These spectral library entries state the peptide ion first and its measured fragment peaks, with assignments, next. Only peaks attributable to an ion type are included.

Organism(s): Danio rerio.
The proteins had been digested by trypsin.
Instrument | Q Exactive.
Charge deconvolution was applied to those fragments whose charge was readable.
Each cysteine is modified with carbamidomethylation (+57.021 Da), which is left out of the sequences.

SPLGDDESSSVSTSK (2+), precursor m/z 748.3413
102.055 , 2 [E immonium]
129.102 , 10 [y1-H2O]
130.086 , 6 [y1-NH3]
147.113 , 11 [y1]
157.097 , 62 [a2]
171.113 , 2 [int LG]
183.149 , 17 [int PL-CO]
185.092 , 71 [b2]
211.144 , 9 [int PL]
216.133 , 5 [y2-H2O]
234.144 , 16 [y2]
245.076 , 5 [int DE]
268.165 , 4 [int PLG]
280.165 , 14 [b3-H2O]
286.140 , 2 [int LGD]
298.176 , 20 [b3]
335.191 , 12 [y3]
355.198 , 8 [b4]
383.193 , 7 [int PLGD]
401.168 , 1 [int LGDD]
404.215 , 3 [y4-H2O]
422.224 , 31 [y4]
452.212 , 2 [b5-H2O]
498.216 , 5 [int PLGDD]
521.295 , 6 [y5]
567.238 , 2 [b6-H2O]
585.249 , 4 [b6]
608.327 , 8 [y6]
627.263 , 1 [int PLGDDE]
695.355 , 13 [y7]
695.814 , 3 [y14-H2O^2+]
714.293 , 3 [b7]
782.386 , 21 [y8]
801.318 , 2 [b8]
893.413 , 2 [y9-H2O]
911.429 , 16 [y9]
957.379 , 2 [b10-H2O]
1026.457 , 23 [y10]
1074.448 , 1 [b11]
1141.483 , 22 [y11]
1180.494 , 9 [y12-H2O]
1198.504 , 100 [y12]
1311.587 , 45 [y13]
1408.642 , 59 [y14]
1495.667 , 75 [prec]
Chance of being right: 99%

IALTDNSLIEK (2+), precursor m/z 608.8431
102.055 , 8 [E immonium]
129.102 , 56 [y1-H2O]
130.086 , 26 [y1-NH3]
147.113 , 38 [y1]
157.133 , 90 [a2]
185.128 , 100 [b2]
258.144 , 21 [y2-H2O]
276.156 , 15 [y2]
297.155 , 8 [int NSL-H2O]
298.212 , 9 [b3]
315.165 , 8 [int NSL]
389.240 , 17 [y3]
543.292 , 8 [y10-H2O^2+]
703.393 , 14 [y6]
818.421 , 41 [y7]
919.472 , 75 [y8]
1032.552 , 30 [y9]
1103.600 , 25 [y10]
Chance of being right: 99%

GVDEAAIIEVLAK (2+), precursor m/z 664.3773
102.055 , 7 [E immonium]
129.102 , 100 [a2]
130.086 , 8 [y1-NH3]
147.113 , 19 [y1]
157.097 , 39 [b2]
157.133 , 4 [int AI-CO]
185.128 , 7 [int AI]
200.139 , 8 [y2-H2O]
201.087 , 5 [int EA]
201.124 , 6 [y2-NH3]
215.103 , 4 [int VD]
217.082 , 12 [int DE-CO]
218.150 , 17 [y2]
243.133 , 7 [int IE]
245.077 , 38 [int DE]
272.124 , 34 [b3]
316.114 , 32 [int DEA]
331.234 , 21 [y3]
342.201 , 13 [int IEV]
356.217 , 5 [int IIE]
385.207 , 4 [int EAAI]
387.151 , 12 [int DEAA]
401.166 , 5 [b4]
413.241 , 5 [int EVLA]
427.253 , 10 [int AIIE]
430.302 , 17 [y4]
455.286 , 8 [int IIEV]
472.204 , 4 [b5]
543.239 , 7 [b6]
559.344 , 16 [y5]
672.429 , 41 [y6]
785.512 , 39 [y7]
856.549 , 50 [y8]
927.587 , 32 [y9]
1056.620 , 9 [y10]
1171.657 , 26 [y11]
Chance of being right: 99%

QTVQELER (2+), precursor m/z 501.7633
101.071 , 40 [a1]
102.055 , 29 [E immonium]
112.087 , 12 [R-NH3 immonium]
158.092 , 16 [y1-NH3]
175.119 , 78 [y1]
202.119 , 12 [a2]
212.103 , 47 [b2-H2O]
213.087 , 10 [b2-NH3]
230.114 , 14 [b2]
304.161 , 28 [y2]
311.171 , 10 [b3-H2O]
417.245 , 42 [y3]
528.275 , 11 [y4-H2O]
546.287 , 70 [y4]
656.340 , 39 [y5-H2O]
657.320 , 58 [y5-NH3]
674.344 , 94 [y5]
681.354 , 11 [b6-H2O]
773.413 , 100 [y6]
874.457 , 13 [y7]
Chance of being right: 99%